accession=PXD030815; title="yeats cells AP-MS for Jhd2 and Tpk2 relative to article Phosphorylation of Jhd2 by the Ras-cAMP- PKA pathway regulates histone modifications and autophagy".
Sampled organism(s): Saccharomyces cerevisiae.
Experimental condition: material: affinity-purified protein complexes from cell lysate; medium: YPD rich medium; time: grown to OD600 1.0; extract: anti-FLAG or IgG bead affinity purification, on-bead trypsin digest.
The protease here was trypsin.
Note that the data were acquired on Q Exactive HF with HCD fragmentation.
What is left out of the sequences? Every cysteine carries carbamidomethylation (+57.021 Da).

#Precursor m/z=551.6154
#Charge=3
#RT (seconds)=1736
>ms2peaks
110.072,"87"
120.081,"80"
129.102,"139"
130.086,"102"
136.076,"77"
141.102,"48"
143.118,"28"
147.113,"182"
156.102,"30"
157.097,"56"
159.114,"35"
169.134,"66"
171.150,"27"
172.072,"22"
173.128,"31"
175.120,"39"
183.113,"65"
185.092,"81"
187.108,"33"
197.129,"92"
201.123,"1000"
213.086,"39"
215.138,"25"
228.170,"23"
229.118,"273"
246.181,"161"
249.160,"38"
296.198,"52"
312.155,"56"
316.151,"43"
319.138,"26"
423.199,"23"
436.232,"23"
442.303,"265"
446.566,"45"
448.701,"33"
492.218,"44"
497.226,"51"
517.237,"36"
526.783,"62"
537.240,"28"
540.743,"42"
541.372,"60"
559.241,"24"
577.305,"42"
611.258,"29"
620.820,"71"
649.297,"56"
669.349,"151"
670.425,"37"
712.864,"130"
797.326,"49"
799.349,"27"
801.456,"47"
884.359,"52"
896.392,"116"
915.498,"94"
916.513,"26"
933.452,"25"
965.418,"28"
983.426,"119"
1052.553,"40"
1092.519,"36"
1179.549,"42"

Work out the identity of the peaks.
147.113,y1
246.181,y2
173.128,y3++
442.303,y4
541.372,y5
801.456,y7
915.498,y8
1052.553,y9
526.783,y9++
577.305,y10++
620.820,y11++
669.349,y12++
446.566,y12+++
712.864,y13++
229.118,b2
316.151,b3
983.426,b9
492.218,b9++
129.102,y1-H2O
130.086,y1-NH3
228.170,y2-H2O
965.418,b9-H2O
201.123,a2
157.097,int(SP-CO)
169.134,int(VP-CO)
185.092,int(SP)
197.129,int(VP)
296.198,int(VPV)
423.199,int(PSTH)
537.240,int(PSTHN)
110.072,imm. H

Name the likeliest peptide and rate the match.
{"DLSPSTHNMEVPVVK": "99%"}